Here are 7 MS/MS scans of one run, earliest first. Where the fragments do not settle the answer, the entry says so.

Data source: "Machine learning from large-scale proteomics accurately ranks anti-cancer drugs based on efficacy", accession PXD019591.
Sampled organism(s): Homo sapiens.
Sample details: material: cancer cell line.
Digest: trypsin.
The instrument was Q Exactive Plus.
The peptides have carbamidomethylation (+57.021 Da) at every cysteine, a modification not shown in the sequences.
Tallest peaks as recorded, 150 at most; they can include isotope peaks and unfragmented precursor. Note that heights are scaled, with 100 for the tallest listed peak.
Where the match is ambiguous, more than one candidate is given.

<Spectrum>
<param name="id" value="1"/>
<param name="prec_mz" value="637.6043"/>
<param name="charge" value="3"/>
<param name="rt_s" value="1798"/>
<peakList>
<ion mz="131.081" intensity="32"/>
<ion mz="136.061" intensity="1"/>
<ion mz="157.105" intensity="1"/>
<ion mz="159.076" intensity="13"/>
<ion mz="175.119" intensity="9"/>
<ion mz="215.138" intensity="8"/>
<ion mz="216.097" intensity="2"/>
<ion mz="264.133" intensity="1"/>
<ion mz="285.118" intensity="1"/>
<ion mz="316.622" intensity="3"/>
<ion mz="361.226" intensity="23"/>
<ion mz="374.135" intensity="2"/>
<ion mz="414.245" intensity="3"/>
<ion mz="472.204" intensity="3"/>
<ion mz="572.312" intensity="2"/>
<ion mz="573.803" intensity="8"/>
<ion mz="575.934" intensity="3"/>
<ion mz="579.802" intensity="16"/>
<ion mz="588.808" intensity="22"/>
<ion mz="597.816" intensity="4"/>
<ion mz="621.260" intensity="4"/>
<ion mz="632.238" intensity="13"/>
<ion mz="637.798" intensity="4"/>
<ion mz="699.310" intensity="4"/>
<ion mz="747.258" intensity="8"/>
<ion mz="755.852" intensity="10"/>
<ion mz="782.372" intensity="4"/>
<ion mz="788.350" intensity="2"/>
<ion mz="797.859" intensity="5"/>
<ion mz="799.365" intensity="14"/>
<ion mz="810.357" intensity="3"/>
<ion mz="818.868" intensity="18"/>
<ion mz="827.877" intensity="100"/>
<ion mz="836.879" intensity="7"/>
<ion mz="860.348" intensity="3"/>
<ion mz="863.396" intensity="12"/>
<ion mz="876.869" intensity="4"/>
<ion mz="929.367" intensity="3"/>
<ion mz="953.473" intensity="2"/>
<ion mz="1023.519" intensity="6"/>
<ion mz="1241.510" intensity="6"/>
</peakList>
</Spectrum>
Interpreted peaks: y1 +R = 175.12, y3 +CH = 472.20, y4 +C = 632.24, y4++ = 316.62, y5 +D = 747.26, y5++ = 374.14, y6 +L = 860.35, y14++ = 876.87, b2 +SA = 159.08, b3 +G = 216.10, b6 +SLR = 572.31, y7-H3PO4 = 929.37, y10-H3PO4 = 1241.51, y10-H3PO4++ = 621.26, y11-H3PO4++ = 699.31, y12-H3PO4++ = 755.85, y13-H3PO4++ = 799.37, y14-H3PO4++ = 827.88, y15-H3PO4++ = 863.40, b4-H2O = 285.12, b10-H3PO4 = 953.47, a2 = 131.08, internal GSLR = 414.25
Match: SAGSLRPSQS(+79.97)LDCCHR [likely] / SAGSLRPS(+79.97)QSLDCCHR [unlikely]
Localization is not certain.

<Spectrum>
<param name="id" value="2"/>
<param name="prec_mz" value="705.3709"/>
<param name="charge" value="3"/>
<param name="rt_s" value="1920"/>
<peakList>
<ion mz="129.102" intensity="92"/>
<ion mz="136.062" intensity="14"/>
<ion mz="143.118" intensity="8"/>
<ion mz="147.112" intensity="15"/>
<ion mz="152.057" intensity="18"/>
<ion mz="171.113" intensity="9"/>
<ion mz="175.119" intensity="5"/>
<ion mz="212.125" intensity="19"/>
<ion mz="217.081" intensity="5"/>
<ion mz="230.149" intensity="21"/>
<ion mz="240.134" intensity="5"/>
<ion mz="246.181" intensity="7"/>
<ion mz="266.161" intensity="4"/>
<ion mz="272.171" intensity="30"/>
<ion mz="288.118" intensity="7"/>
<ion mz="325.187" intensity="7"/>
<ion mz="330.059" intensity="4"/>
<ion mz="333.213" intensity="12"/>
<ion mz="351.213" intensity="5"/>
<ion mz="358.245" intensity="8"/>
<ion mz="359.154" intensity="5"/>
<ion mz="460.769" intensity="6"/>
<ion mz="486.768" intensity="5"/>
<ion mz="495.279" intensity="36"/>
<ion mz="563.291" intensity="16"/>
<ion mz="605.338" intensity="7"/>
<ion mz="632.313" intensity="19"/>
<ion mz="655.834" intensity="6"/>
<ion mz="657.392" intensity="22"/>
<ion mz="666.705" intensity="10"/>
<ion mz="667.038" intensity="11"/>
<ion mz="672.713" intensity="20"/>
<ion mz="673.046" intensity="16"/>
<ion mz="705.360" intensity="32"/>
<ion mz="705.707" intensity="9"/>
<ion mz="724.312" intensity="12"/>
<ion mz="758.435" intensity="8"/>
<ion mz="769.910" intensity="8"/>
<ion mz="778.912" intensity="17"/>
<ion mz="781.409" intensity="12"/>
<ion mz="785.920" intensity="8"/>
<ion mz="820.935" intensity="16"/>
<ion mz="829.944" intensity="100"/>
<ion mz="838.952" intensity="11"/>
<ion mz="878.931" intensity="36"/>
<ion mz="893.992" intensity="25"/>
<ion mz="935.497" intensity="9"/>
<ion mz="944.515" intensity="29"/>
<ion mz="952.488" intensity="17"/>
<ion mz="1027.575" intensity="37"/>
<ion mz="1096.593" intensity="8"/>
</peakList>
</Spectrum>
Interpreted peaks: y1 +K = 147.11, y2 +V = 246.18, y3 +S = 333.21, y6 +PNI = 657.39, y7 +T = 758.44, y10 +PAT = 1027.58, y16++ = 878.93, b2 +KT = 230.15, b3 +K = 358.25, b8++ = 460.77, y1-H2O = 129.10, y11-H3PO4 = 1096.59, y16-H3PO4++ = 829.94, y17-H3PO4++ = 893.99, y18-H3PO4++ = 944.52, b3-NH3++ = 171.11, b9-H3PO4++ = 495.28, b15-H3PO4++ = 785.92, precursor-H3PO4+++ = 672.71, internal PNI = 325.19, internal PPR = 351.21, internal PPRPD = 563.29, precursor-H3PO4+++ 13C = 673.05
Match: KTKPPRPDS(+79.97)PATTPNISVK [confident]
Precursor error: -1.1 ppm
Bond coverage: 9 of 18
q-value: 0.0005

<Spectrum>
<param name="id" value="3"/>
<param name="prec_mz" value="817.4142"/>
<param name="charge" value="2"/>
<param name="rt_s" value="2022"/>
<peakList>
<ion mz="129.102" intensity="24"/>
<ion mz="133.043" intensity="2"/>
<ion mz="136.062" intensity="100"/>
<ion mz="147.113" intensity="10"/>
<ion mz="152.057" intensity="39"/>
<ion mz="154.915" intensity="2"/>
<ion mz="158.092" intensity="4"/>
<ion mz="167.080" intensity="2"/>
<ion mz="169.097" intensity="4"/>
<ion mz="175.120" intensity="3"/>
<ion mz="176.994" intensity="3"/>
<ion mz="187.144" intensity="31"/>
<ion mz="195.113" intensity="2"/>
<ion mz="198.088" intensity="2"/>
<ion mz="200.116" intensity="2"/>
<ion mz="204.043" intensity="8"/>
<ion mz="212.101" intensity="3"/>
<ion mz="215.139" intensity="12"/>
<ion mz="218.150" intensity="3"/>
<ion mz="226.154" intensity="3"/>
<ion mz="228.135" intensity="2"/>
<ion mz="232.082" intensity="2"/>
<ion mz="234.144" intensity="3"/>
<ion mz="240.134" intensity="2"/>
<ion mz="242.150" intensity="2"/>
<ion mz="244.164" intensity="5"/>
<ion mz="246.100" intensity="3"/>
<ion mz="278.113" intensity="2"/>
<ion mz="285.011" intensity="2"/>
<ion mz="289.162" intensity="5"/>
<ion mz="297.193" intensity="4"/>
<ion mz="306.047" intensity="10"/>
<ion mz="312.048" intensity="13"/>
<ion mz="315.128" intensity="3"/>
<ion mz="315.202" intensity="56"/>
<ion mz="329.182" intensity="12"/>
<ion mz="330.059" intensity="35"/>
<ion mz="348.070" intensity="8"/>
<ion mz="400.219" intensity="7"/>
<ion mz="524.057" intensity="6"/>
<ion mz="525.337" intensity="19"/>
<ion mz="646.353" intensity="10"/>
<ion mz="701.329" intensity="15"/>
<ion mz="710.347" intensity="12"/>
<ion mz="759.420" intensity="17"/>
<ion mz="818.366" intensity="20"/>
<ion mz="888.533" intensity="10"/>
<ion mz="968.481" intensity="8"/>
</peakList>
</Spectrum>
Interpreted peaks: y1 +K = 147.11, y2 +A = 218.15, y3 +P = 315.20, y5 +PL = 525.34, y13++ = 710.35, b2 +TL = 215.14, b3 +N = 329.18, b4 +A = 400.22, y1-H2O = 129.10, y3-H2O = 297.19, a2 = 187.14, internal NAE = 315.13
Match: TLNAETPKSS(+79.97)PLPAK [possible] / TLNAET(+79.97)PKSSPLPAK [unlikely] / TLNAETPKS(+79.97)SPLPAK [unlikely]
Localization is not certain.

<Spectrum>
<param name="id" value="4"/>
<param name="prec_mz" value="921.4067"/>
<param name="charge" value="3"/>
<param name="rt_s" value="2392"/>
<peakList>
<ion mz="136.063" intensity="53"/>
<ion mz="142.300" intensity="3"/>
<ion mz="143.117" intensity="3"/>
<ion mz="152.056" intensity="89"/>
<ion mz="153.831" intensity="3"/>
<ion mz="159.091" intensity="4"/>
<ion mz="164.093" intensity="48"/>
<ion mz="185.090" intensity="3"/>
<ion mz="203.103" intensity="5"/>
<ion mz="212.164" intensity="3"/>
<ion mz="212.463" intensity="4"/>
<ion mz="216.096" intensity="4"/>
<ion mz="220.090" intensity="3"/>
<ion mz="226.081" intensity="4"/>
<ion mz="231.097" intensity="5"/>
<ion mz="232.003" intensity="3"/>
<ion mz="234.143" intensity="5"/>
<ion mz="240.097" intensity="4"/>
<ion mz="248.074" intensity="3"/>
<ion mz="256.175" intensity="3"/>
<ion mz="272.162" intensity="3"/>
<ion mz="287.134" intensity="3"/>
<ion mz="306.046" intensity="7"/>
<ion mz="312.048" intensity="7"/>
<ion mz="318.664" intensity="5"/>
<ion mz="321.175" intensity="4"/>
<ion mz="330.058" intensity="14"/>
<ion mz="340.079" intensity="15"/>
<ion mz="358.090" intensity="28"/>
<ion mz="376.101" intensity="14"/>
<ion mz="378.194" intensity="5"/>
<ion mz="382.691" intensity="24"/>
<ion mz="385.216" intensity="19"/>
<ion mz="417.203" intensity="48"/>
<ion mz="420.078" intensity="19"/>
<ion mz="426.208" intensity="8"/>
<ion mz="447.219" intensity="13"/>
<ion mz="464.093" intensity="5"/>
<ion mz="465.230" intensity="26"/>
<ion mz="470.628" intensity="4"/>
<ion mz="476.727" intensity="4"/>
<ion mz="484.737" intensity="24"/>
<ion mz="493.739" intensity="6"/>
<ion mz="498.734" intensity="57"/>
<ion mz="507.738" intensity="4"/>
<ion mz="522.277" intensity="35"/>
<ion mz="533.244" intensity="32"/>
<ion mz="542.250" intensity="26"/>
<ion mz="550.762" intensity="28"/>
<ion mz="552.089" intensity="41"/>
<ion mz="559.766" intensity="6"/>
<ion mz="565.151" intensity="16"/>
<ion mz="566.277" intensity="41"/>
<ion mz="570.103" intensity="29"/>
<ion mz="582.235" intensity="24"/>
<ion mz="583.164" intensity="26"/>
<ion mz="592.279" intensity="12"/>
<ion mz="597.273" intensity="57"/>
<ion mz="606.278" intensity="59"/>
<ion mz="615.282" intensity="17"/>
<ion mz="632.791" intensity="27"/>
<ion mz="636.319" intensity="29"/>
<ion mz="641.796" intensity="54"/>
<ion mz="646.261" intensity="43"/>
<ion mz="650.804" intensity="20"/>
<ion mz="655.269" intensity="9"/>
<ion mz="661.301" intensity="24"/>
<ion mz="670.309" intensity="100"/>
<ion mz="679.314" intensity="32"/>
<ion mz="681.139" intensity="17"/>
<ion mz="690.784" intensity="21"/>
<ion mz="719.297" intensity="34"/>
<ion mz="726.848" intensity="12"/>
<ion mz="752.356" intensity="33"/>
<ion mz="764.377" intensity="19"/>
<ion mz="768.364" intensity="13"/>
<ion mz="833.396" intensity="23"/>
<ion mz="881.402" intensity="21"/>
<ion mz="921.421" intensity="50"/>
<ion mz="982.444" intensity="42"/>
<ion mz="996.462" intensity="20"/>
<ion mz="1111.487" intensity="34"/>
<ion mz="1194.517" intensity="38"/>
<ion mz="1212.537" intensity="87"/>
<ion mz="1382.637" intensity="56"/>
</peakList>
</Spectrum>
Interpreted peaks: y2 +SK = 234.14, y3 +S = 321.18, y4 +G = 378.19, y5 +S = 465.23, y6 +T = 566.28, y7 +W = 752.36, y8 +E = 881.40, y9 +T = 982.44, y10 +E = 1111.49, y11 +T = 1212.54, y13 +GI = 1382.64, b2 +RV = 256.18, b3 +E = 385.22, b4 +H = 522.28, b5 +N = 636.32, b5++ = 318.66, b6 +Q = 764.38, b6++ = 382.69, b10++ = 655.27, b11++ +A = 690.78, b12++ +G = 719.30, y5-H2O = 447.22, y11-H2O = 1194.52, b7-H3PO4 = 833.40, b7-H3PO4++ = 417.20, b8-H3PO4 = 996.46, b8-H3PO4++ = 498.73, b9-H3PO4++ = 542.25, b9-H2O++ = 582.24, b10-H3PO4++ = 606.28, b10-H2O++ = 646.26, b11-H3PO4++ = 641.80, b12-H3PO4++ = 670.31, b13-H3PO4++ = 726.85, internal TE-CO = 203.10, internal SQ = 216.10, internal TE = 231.10, internal GIT = 272.16, internal SQA = 287.13, imm W = 159.09
Match: RVEHNQS(+79.97)YSQAGITETEWTSGSSK [likely] / RVEHNQSYS(+79.97)QAGITETEWTSGSSK [unlikely]
Localization is not certain.

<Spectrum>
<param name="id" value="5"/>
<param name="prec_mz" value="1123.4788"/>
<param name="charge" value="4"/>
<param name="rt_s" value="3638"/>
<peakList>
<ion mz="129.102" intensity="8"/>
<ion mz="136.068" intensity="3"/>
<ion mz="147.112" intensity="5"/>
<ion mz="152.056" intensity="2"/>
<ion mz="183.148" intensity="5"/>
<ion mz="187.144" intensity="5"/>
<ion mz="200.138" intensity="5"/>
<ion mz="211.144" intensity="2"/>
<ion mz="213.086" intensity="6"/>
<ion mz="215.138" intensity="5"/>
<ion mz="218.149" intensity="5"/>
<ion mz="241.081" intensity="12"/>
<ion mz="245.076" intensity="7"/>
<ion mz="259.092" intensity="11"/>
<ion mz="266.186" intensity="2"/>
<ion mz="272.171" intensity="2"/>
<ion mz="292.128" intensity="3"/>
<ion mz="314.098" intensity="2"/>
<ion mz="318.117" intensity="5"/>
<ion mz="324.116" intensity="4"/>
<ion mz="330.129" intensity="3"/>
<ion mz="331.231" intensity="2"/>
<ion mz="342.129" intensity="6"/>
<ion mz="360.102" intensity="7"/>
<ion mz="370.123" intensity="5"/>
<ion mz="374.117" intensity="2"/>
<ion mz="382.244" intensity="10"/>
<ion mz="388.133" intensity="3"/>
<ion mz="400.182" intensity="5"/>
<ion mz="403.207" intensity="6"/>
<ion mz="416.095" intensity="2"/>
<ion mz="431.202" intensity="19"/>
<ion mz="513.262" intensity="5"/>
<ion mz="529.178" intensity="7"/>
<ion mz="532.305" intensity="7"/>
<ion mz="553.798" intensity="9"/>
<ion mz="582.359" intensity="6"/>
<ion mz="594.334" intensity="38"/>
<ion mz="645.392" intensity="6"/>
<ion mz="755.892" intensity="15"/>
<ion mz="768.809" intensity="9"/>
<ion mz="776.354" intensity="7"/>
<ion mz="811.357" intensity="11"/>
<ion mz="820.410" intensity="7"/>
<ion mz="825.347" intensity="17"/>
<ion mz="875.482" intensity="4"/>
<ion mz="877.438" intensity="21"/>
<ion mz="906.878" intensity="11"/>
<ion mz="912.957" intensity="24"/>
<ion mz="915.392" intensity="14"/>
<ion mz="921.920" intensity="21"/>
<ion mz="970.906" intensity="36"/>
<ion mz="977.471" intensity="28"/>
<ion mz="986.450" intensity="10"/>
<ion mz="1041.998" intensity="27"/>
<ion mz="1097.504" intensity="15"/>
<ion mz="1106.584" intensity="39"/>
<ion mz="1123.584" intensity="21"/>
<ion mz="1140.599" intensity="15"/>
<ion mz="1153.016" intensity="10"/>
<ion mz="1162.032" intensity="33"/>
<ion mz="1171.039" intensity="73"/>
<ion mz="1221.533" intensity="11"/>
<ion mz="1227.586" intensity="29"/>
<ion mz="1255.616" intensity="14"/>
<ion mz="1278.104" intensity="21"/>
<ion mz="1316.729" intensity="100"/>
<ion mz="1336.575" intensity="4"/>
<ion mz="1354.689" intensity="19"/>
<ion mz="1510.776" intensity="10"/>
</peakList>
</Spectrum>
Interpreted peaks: y1 +K = 147.11, y2 +A = 218.15, y3 +L = 331.23, y5 +SN = 532.31, y6 +L = 645.39, y8 +TE = 875.48, y10 +HQ = 1140.60, y11 +D = 1255.62, y12 +V = 1354.69, y14 +GV = 1510.78, y14++ = 755.89, y15++ +E = 820.41, y16++ +N = 877.44, y17++ +A = 912.96, y18++ +E = 977.47, y19++ +E = 1042.00, y21++ +EE = 1171.04, y22++ +I = 1227.59, y23++ +T = 1278.10, b2 +KA = 200.14, y1-H2O = 129.10, y20-H2O++ = 1097.50, y21-H2O++ = 1162.03, b4-H3PO4 = 382.24, b6-H3PO4 = 582.36, b11-H3PO4 = 1221.53, b12-H3PO4 = 1336.58, internal TI-CO = 187.14, internal TI = 215.14, internal EE-H2O = 241.08, internal DE = 245.08, internal EE = 259.09, internal VDD = 330.13, internal DDE = 360.10, internal EEE-H2O = 370.12, internal DEE = 374.12, internal EEE = 388.13, internal NEGV = 400.18
Match: KAS(+79.97)ISLT(+79.97)DDEVDDEEETIEEEEANEGVVDHQTELSNLAK [possible] / KASIS(+79.97)LT(+79.97)DDEVDDEEETIEEEEANEGVVDHQTELSNLAK [unlikely] / KAS(+79.97)IS(+79.97)LTDDEVDDEEETIEEEEANEGVVDHQTELSNLAK [unlikely]
Localization is not certain.

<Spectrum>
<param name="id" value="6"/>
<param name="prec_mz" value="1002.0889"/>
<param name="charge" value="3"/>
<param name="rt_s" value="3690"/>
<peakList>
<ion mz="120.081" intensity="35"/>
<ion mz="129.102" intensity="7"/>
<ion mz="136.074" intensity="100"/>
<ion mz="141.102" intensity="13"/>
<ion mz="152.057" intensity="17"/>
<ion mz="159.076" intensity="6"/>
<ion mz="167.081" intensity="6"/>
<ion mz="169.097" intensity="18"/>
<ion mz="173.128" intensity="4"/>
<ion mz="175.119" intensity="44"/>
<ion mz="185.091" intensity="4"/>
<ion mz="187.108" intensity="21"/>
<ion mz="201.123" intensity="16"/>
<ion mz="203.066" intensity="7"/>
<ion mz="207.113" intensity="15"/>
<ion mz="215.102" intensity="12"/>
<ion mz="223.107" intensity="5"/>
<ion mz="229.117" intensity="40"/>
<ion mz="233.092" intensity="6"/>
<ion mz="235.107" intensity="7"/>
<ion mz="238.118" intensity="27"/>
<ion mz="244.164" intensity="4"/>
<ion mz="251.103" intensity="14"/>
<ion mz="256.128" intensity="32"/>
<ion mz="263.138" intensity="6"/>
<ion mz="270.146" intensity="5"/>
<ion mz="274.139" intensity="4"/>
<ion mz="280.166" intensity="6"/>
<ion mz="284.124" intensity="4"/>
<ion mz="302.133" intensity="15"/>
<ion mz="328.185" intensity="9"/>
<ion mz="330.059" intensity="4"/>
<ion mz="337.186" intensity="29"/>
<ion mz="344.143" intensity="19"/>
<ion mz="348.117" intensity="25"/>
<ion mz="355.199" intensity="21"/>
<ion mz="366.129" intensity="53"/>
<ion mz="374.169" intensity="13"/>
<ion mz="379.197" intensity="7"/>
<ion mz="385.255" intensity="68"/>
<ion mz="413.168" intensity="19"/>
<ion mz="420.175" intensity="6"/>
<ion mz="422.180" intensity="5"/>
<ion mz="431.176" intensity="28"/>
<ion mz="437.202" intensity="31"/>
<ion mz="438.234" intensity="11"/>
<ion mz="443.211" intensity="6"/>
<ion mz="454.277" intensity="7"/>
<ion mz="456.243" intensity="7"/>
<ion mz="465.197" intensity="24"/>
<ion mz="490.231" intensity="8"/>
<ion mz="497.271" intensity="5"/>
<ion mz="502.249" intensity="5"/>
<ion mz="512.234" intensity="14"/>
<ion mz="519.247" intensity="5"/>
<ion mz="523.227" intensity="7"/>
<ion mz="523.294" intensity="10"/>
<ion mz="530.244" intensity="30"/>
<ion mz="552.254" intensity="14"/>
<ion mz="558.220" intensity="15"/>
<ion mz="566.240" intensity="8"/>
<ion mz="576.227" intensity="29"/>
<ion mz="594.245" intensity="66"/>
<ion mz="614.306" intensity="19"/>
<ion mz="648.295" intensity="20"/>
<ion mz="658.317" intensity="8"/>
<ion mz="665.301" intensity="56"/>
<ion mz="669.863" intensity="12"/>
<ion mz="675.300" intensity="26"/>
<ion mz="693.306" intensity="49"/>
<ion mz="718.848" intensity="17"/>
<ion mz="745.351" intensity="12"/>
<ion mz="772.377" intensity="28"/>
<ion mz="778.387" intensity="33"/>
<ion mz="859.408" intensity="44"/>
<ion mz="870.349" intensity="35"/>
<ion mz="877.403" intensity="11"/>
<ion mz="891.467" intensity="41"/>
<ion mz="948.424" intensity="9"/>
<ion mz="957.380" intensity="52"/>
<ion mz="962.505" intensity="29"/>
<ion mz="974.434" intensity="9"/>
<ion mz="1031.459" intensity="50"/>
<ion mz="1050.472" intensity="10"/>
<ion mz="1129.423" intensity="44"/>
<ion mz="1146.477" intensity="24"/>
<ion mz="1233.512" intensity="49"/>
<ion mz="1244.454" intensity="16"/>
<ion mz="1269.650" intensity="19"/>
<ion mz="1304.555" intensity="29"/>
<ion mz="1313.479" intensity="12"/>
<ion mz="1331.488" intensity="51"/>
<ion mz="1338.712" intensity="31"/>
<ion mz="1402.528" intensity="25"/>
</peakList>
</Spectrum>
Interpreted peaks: y1 +R = 175.12, y3 +PL = 385.26, y4 +S(+79.97) = 552.25, y7 +GTC = 870.35, y8 +S = 957.38, y10 +GD = 1129.42, y11 +D = 1244.45, y12 +S = 1331.49, y13 +A = 1402.53, b2 +YS = 251.10, b3 +D = 366.13, b4 +V = 465.20, b5 +E = 594.25, b6 +V = 693.31, b9 +PAS = 948.42, y4-H3PO4 = 454.28, y5-H3PO4 = 614.31, y7-H3PO4 = 772.38, y8-H3PO4 = 859.41, y9-H3PO4 = 974.43, y10-H3PO4 = 1031.46, y11-H3PO4 = 1146.48, y12-H3PO4 = 1233.51, y12-H2O = 1313.48, y13-H3PO4 = 1304.56, b2-H2O = 233.09, b3-H2O = 348.12, b5-H2O = 576.23, b6-H2O = 675.30, a2 = 223.11, a4 = 437.20, a5 = 566.24, internal PA-CO = 141.10, internal AS = 159.08, internal PA = 169.10, internal VT-CO = 173.13, internal SV = 187.11, internal VT = 201.12, internal SD = 203.07, internal SF-CO = 207.11, internal DV = 215.10, internal VE = 229.12, internal SF = 235.11, internal PAS-H2O = 238.12, internal PAS = 256.13, internal SDV-H2O = 284.12, internal SDV = 302.13, internal VEV = 328.19, internal DVE = 344.14, internal VPAS = 355.20, internal SDVE = 431.18, internal DVEV = 443.21, internal PASVT = 456.24, imm F = 120.08, imm Y = 136.07
Match: YSDVEVPASVTGYSFASDGDSGTCS(+79.97)PLR [confident]
Precursor error: -1.1 ppm
Bond coverage: 15 of 27
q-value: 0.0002

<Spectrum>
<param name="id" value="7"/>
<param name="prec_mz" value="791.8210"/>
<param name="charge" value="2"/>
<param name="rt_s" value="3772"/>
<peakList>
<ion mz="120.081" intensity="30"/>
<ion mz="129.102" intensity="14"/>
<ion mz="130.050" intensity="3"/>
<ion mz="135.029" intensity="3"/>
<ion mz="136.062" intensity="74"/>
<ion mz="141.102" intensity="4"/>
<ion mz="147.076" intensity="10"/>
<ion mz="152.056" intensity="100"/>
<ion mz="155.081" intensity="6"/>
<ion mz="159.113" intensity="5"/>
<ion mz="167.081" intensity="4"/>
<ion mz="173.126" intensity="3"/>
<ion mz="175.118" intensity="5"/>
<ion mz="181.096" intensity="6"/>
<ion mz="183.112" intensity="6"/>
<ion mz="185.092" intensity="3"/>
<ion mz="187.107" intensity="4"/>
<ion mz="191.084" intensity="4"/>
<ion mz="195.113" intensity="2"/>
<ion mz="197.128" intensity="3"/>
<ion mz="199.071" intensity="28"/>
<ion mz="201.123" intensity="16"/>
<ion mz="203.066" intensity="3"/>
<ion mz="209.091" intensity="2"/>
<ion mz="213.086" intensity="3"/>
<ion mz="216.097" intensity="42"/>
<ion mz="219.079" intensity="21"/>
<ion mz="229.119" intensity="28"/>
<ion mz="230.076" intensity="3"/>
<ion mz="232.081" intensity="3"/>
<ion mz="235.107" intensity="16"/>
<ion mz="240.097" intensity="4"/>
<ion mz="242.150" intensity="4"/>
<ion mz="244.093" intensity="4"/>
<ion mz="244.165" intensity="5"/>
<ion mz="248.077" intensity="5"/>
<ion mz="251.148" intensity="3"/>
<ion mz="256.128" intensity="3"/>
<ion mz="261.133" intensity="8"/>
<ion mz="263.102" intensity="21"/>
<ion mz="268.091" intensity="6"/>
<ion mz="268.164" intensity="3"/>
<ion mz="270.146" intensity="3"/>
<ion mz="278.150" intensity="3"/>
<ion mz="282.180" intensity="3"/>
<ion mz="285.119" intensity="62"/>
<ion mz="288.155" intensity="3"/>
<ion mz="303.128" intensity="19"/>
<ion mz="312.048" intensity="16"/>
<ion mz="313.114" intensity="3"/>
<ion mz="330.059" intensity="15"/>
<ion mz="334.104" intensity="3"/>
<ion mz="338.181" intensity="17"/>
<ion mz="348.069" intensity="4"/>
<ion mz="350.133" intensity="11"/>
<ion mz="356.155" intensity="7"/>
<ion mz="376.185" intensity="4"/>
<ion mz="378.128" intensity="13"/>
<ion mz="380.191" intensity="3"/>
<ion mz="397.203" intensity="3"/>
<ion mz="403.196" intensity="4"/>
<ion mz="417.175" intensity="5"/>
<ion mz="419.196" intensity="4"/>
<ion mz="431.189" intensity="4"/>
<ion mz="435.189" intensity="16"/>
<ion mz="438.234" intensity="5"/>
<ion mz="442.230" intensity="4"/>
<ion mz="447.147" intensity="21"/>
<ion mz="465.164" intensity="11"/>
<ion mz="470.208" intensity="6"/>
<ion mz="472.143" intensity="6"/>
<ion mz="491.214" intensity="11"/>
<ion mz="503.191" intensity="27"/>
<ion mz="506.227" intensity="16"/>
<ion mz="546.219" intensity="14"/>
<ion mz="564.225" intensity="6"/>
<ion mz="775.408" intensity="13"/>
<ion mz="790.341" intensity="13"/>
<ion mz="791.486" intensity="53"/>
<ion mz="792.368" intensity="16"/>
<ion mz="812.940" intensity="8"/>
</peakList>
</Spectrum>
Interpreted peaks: y1 +Q = 147.08, y4 +ASS(+79.97) = 472.14, b2 +ID = 229.12, b3 +F = 376.19, b4 +D = 491.21, y1-NH3 = 130.05, y2-H3PO4 = 216.10, y3-H3PO4 = 303.13, a2 = 201.12, imm F = 120.08
Match: IDFDSVSSIM(+15.99)ASS(+79.97)Q [probable] / IDFDSVSSIM(+15.99)AS(+79.97)SQ [unlikely]
Localization is not certain.
Precursor error: +0.3 ppm
Bond coverage: 5 of 13